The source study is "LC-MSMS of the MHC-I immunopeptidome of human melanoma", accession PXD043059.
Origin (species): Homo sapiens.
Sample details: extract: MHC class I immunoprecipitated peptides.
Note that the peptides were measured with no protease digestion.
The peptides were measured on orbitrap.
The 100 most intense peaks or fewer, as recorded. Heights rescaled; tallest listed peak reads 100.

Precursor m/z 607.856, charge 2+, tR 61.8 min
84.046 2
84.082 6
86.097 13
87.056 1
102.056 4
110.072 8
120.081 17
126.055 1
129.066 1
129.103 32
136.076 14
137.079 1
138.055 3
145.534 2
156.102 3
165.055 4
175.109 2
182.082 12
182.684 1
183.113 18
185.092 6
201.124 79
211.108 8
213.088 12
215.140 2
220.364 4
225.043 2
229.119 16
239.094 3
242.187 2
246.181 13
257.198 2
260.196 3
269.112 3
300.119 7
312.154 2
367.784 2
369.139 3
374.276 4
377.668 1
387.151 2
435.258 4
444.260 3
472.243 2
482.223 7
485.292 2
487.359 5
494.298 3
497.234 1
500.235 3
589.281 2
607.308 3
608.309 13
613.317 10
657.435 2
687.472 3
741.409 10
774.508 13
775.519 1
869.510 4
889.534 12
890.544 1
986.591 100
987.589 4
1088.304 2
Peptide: EVPDSSILKKV 0.99
Monoisotopic mass: 1213.6918 Da
Share of listed intensity explained: 62%
Bonds covered: 7 of 10
Neutral mass: 1213.697 Da
Order not shown by the fragments: E1-V2, S6-I7, K10-V11
Fragment annotation: y2 at 246.181, y3 at 374.276, y4 at 487.359, y6 at 687.472, y7 at 774.508, y8 at 889.534, y9 at 986.591, b2 at 229.119, b2-18 at 211.108, a1 at 102.056, a2 at 201.124, internal PD-28 at 185.092, internal PD at 213.088, internal LK at 242.187, internal KK at 257.198, internal PDS at 300.119, internal VPD at 312.154, internal PDSS at 387.151, internal PDSSI at 500.235, internal PDSSIL at 613.317, immonium E-18 at 84.046, immonium K-17 at 84.082, immonium L/I at 86.097, y8 iso1 at 890.544, y9 iso1 at 987.589